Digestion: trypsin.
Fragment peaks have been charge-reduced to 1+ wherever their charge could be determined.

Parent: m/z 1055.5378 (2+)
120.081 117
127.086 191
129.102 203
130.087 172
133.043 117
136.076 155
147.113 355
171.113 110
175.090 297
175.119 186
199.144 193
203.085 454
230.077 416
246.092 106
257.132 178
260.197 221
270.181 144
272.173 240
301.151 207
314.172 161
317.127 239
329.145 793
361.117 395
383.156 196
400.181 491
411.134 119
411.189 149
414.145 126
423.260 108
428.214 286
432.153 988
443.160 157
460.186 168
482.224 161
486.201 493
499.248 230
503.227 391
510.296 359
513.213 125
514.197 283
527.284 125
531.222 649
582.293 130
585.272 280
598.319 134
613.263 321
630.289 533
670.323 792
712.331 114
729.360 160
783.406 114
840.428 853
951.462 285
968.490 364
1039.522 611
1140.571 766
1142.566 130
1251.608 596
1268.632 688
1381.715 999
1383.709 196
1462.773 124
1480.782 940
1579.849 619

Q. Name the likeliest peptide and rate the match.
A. AMNDVVVLQTAQGLC(cam)SYIK (0.90); alternatively AMNDVVVLQTAQGLC(cam)SYLK (0.05)
Mass alone cannot separate the I and L versions.

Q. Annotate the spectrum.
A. 129.10 = y1-H2O | 130.09 = y1-NH3 | 133.04 = Imm-C(cam) | 136.08 = Imm-Y | 147.11 = y1 | 171.11 = int GL | 175.09 = a2 | 199.14 = int VV | 203.09 = b2 | 230.08 = int ND | 246.09 = int MN | 260.20 = y2 | 301.15 = int QTA | 314.17 = int DVV | 317.13 = b3 | 329.15 = int NDV | 361.12 = int MND | 411.13 = int C(cam)SY | 414.15 = b4-H2O | 423.26 = y3 | 428.21 = int NDVV | 432.15 = b4 | 460.19 = int MNDV | 503.23 = a5 | 510.30 = y4 | 513.21 = b5-H2O | 514.20 = b5-NH3 | 531.22 = b5 | 613.26 = b6-NH3 | 630.29 = b6 | 670.32 = y5 | 712.33 = b7-NH3 | 729.36 = b7 | 783.41 = y6 | 840.43 = y7 | 951.46 = y8-NH3 | 968.49 = y8 | 1039.52 = y9 | 1140.57 = y10 | 1251.61 = y11-NH3 | 1268.63 = y11 | 1381.72 = y12 | 1462.77 = y13-H2O | 1480.78 = y13 | 1579.85 = y14

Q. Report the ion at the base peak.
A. m/z 1381.715, ion y12, the last 12 residues (LQTAQGLCSYIK), charge 1+.